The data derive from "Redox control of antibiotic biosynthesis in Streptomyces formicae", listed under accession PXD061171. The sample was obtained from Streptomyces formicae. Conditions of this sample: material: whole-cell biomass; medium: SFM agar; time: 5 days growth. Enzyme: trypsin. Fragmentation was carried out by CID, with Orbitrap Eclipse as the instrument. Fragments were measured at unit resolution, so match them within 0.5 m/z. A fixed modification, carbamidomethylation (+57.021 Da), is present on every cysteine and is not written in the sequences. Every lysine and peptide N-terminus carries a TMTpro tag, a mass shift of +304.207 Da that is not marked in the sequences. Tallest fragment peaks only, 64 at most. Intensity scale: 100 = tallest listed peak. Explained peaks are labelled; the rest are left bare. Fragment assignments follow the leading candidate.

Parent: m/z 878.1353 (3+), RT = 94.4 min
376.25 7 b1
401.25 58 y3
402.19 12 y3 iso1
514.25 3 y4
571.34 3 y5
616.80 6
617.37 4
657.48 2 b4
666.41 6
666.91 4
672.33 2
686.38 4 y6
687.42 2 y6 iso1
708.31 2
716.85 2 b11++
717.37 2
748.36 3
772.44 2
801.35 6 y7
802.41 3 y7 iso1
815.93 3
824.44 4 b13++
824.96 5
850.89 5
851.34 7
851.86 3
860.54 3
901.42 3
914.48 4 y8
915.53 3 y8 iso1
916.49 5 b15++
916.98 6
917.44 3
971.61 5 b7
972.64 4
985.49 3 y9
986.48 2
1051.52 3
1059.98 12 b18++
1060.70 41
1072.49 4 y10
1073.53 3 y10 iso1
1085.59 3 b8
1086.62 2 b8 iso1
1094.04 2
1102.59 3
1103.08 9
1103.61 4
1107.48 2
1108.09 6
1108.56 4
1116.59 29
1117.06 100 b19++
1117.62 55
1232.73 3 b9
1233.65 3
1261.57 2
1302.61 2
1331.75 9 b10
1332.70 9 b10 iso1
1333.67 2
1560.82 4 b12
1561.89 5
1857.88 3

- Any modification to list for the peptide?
  Modifications to report: none.

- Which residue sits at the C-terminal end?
  Arginine, i.e. R.

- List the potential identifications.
  APALNSINFVTQSALDDGLPER [near certain]

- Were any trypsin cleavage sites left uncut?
  None were missed.